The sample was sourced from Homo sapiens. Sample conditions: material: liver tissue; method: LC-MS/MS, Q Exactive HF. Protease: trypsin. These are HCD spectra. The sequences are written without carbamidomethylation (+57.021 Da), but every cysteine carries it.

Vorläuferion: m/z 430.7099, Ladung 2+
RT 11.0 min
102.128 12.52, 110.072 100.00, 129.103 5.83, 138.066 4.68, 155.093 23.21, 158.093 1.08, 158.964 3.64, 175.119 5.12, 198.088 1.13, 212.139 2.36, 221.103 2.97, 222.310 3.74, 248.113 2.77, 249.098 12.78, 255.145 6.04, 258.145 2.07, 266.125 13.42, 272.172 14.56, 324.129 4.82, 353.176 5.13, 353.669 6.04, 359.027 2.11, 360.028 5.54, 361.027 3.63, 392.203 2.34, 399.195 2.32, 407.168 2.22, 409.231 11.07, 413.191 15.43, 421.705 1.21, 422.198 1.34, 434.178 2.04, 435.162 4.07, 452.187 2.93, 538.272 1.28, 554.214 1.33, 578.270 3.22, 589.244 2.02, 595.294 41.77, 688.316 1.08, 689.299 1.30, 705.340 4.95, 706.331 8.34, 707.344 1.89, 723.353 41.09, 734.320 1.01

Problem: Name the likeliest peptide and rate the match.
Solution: HQGEHPR
Confidence: 99%

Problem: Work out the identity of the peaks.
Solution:
- Imm-H, 110.072
- y1-NH3, 158.093
- y1, 175.119
- b2-H2O, 248.113
- b2-NH3, 249.098
- y2-NH3, 255.145
- b2, 266.125
- y2, 272.172
- internal-GEH, 324.129
- y6-H2O^2, 353.176
- y6-NH3^2, 353.669
- y3-NH3, 392.203
- y3, 409.231
- p-H2O^2, 421.705
- p-NH3^2, 422.198
- b4-H2O, 434.178
- b4-NH3, 435.162
- b4, 452.187
- y4, 538.272
- y5-NH3, 578.270
- b5, 589.244
- y5, 595.294
- y6-H2O, 705.340
- y6-NH3, 706.331
- y6, 723.353

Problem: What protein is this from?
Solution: Formimidoyltransferase-cyclodeaminase (FTCD, O95954), residues 78 to 84.

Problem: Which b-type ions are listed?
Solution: b2, b4 and b5.

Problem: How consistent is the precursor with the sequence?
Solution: The calculated m/z comes out at 430.7097, for an error of +0.4 ppm.

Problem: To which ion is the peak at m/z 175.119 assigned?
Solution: The peak at m/z 175.119 comes from y1, that is, the last residue (R), charge 1+.